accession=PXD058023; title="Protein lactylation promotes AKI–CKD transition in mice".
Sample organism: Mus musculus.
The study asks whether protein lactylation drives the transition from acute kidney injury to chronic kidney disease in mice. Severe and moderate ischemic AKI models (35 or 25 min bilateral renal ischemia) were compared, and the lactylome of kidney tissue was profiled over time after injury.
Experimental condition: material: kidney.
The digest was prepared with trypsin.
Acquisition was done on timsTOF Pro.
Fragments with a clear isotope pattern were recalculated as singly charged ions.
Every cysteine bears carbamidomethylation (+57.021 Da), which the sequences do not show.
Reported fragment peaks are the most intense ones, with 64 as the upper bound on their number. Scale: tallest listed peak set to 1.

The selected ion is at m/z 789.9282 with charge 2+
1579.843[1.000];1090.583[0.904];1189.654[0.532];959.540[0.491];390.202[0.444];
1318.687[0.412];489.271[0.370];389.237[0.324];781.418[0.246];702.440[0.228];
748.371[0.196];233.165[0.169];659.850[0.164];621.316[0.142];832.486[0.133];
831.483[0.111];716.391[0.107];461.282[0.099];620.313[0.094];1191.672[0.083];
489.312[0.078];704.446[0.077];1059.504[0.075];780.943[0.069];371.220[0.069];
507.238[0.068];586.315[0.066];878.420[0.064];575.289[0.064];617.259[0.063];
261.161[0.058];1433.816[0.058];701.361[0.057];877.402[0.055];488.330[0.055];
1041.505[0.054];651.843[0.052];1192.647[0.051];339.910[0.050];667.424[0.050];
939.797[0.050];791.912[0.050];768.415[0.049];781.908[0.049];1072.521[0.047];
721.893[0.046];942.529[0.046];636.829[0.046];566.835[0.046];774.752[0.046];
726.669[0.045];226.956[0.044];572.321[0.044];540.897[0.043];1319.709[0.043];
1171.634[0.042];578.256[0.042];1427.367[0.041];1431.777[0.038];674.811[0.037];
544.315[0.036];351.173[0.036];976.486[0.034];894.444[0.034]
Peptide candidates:
1) FLEVMQEK[+86.0368]VELK	85%
2) something else	15%
Calculated mass: 1577.8375 Da
Bond coverage: 8 of 11
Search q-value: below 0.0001
Order taken from the database: K8-V9, E10-K12
Fragment assignments: 389.237 [y3]; 702.440 [y5]; 831.483 [y6]; 959.540 [y7]; 1090.583 [y8]; 1189.654 [y9]; 1318.687 [y10]; 659.850 [y10++]; 1431.777 [y11]; 716.391 [y11++]; 261.161 [b2]; 390.202 [b3]; 489.271 [b4]; 620.313 [b5]; 748.371 [b6]; 1171.634 [y9-H2O]; 233.165 [a2]; 781.418 [p-NH3++]